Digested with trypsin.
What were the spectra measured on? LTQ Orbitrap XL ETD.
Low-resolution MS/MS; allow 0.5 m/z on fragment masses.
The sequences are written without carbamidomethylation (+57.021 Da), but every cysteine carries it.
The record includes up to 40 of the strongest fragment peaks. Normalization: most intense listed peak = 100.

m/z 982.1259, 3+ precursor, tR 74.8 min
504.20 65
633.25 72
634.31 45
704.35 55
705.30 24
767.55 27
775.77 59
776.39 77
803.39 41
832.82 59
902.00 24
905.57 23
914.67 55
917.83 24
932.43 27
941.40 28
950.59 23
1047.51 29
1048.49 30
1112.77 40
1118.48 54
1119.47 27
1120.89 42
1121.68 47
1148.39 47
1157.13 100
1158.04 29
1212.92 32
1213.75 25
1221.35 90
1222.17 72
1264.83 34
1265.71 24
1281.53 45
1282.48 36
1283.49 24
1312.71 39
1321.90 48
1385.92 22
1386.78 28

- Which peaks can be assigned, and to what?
  y(4) at 504.20; y(5) +E at 633.25; y(6) +A at 704.35; y(7) +V at 803.39; y(8) +E at 932.43; y(9) +D at 1047.51; y(10) +A at 1118.48; y(11) +Y at 1281.53; b(13) 2+ at 775.77; b(14) 2+ +L at 832.82; b(19) 2+ at 1120.89; b(21) 2+ +AE at 1221.35; b(22) 2+ +S at 1264.83; b(24) 2+ +LE at 1385.92; y(6) isotope at 705.30; y(10) isotope at 1119.47; y(11) isotope at 1282.48

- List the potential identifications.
  HVFNYDEEAFANLLYADEVAESLER 0.99

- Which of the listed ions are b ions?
  b13, b14, b19, b21, b22 and b24.

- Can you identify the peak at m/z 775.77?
  m/z 775.77 is b(13) 2+: the first 13 residues (HVFNYDEEAFANL), charge 2+.

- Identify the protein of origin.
  Uncharacterized protein (TCDM_04821, V5BFT5), residues 161 to 185.